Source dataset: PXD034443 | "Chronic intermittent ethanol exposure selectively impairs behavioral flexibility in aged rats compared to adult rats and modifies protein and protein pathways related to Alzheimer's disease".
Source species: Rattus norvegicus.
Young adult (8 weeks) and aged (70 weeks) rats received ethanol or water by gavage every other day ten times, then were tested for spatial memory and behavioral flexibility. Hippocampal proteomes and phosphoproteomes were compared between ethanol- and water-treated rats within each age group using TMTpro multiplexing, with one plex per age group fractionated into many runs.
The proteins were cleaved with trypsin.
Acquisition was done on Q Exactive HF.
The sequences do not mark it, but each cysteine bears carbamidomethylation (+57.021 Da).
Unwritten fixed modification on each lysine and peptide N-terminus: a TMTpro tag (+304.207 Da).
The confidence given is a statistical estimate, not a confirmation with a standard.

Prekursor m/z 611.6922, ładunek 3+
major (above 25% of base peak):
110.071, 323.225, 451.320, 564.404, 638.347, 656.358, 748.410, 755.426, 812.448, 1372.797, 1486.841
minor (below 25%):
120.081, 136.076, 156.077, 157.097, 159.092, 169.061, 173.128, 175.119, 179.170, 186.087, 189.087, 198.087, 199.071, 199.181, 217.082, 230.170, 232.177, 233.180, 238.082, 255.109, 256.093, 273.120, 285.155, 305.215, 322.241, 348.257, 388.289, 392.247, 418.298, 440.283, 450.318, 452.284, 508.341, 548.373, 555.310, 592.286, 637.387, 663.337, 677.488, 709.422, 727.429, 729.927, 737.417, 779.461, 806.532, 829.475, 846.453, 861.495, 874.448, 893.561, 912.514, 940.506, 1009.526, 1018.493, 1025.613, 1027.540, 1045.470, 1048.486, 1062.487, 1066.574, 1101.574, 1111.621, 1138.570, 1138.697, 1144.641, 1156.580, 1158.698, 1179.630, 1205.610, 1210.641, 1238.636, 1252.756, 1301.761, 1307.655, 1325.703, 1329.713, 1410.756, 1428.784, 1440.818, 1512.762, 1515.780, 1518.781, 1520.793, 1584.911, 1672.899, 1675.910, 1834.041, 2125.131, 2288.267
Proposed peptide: SYTVGQSELIK
Probability correct: 0.99
Alternatives: nothing close
Elemental formula: C70[13C]14H139N15[15N]4O25
Calculated monoisotopic mass: 1832.0541 Da
Bonds covered: 10 of 10
Observed mass: 1832.055 Da
Peptide ends: one end was not made by the enzyme
Residues the ladder does not order: none
Fragment assignments: 451.320 is y1; 656.358 is b3; 564.404 is y2; 755.426 is b4; 812.448 is b5; 638.347 is b3-H2O; 677.488 is y3; 737.417 is b4-H2O; 305.215 is whole tag; 136.076 is Imm-Y; 940.506 is b6; 1009.526 is b7-H2O; 186.087 is GQ internal; 1156.580 is b8; 555.310 is b2; 217.082 is SE internal; 255.109 is GQS-H2O internal; 727.429 is a4; 1027.540 is b7; 392.247 is b1; 893.561 is y5; 806.532 is y4; 1138.570 is b8-H2O; 199.071 is SE-H2O internal; 912.514 is a6; 285.155 is VGQ internal; 273.120 is GQS internal; 189.087 is SE-CO internal; 157.097 is VG internal